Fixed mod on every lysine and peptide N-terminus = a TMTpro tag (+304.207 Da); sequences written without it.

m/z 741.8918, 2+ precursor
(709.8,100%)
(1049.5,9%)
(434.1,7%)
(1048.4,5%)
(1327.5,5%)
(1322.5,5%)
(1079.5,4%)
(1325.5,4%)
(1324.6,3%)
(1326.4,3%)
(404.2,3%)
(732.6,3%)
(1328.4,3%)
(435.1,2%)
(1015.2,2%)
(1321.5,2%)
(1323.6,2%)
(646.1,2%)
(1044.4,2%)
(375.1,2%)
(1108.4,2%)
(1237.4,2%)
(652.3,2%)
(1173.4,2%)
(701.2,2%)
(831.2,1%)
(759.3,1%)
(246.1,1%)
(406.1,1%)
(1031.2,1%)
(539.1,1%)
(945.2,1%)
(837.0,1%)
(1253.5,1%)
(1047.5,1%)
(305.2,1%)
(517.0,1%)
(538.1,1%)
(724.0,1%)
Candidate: VIELSM[Oxidation]DEAR (probable)
Mass error: -2.0 ppm | Bond coverage: 1 of 9 | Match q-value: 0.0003 | Precursor neutral mass: 1481.769 Da | Order not fixed by the main ion series: I2-R10
Ions assigned:
1079.5,y9
404.2,b1
732.6,parent-H2O²⁺

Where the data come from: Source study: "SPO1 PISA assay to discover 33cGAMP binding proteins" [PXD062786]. Sample species: Bacillus phage SPO1. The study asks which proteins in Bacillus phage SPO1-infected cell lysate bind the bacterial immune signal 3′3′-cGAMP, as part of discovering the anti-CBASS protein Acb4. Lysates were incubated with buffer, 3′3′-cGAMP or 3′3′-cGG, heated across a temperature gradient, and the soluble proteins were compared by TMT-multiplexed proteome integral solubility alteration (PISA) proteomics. The sample: material: phage-infected cell lysate; extract: soluble protein after heat treatment (PISA); multiplexed conditions: buffer control, 3′3′-cGAMP 200 µM, 3′3′-cGG 200 µM; heat gradient 48–58 °C. The protease used was trypsin. Instrument used: Orbitrap Eclipse. Fragmentation used: CID. Expect fragment mass errors of up to 0.5 m/z.